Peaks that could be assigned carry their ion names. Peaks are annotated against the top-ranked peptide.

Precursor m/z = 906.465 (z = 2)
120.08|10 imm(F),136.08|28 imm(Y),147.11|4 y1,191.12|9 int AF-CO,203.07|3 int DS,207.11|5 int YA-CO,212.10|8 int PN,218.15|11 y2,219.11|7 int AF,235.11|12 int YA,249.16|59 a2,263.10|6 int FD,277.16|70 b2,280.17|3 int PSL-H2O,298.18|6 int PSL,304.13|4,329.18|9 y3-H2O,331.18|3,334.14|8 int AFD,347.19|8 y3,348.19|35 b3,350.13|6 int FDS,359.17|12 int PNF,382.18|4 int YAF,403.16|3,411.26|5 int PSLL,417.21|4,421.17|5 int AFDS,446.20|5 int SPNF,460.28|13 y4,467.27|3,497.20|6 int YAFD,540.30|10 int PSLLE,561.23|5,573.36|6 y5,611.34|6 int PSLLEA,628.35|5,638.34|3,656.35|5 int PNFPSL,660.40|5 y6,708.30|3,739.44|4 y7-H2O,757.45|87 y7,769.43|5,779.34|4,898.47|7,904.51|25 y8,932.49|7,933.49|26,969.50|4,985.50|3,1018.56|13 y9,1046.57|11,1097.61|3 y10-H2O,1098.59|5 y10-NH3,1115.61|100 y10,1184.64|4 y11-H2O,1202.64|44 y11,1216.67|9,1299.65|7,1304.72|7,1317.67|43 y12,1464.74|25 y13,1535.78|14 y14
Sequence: IYAFDSPNFPSLLEAK, 0.99
Mods: none
Molecular formula: C86H126N18O25
Matched intensity: 86%
Bond coverage: 14 of 15
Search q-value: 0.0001
Source protein: asparaginase (LOC113503173, A0A7E5WJA0)
Location: 195-210
Observed mass: 1810.915 Da
Order not shown by the fragments: I1-Y2

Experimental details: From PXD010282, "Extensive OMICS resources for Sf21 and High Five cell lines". The study's record names Spodoptera frugiperda and Trichoplusia ni. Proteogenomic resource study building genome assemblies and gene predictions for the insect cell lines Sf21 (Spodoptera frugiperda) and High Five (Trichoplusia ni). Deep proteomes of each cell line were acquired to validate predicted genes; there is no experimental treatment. Proteolytic enzyme: trypsin. The peak lists were processed by MaxQuant, which moves fragments of known charge to their 1+ m/z.